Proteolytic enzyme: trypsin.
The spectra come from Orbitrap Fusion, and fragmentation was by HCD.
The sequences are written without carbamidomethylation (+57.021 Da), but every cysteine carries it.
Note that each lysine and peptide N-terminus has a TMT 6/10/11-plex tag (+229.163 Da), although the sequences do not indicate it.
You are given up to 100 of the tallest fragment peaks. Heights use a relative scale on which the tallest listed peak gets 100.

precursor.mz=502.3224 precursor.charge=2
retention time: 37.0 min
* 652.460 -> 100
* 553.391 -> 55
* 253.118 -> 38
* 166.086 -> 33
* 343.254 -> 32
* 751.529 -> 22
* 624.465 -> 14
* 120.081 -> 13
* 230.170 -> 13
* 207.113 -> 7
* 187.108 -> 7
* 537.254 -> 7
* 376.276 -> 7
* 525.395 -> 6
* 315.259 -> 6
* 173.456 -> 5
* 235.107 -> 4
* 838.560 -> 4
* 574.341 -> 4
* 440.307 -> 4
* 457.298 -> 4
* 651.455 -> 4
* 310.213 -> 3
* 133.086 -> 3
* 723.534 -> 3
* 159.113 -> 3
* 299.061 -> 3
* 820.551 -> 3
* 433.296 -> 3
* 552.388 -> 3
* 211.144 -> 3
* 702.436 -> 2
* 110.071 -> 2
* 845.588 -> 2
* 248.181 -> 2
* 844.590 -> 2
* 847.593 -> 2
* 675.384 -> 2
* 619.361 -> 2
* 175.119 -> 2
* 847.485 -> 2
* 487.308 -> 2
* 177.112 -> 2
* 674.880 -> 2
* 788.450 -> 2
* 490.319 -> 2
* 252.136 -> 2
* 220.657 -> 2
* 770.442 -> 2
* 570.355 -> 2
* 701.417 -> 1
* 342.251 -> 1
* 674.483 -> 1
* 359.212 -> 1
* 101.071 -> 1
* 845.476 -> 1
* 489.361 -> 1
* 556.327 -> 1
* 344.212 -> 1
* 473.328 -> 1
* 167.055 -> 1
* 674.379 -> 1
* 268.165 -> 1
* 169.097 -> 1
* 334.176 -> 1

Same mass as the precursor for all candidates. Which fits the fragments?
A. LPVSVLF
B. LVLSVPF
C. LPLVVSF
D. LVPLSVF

C, namely LPLVVSF.

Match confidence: very strong, 99%
Fragment matches: 652.460 -> b4 | 553.391 -> b3 | 253.118 -> y2 | 166.086 -> y1 | 343.254 -> b1 | 751.529 -> b5 | 624.465 -> a4 | 120.081 -> immonium F | 230.170 -> tag ion | 187.108 -> int(VS) | 525.395 -> a3 | 315.259 -> a1 | 235.107 -> y2-H2O | 838.560 -> b6 | 440.307 -> b2 | 310.213 -> int(PLV) | 723.534 -> a5 | 159.113 -> int(VS-CO) | 820.551 -> b6-H2O | 211.144 -> int(PL) | 169.097 -> int(VS-H2O) | 334.176 -> y3-H2O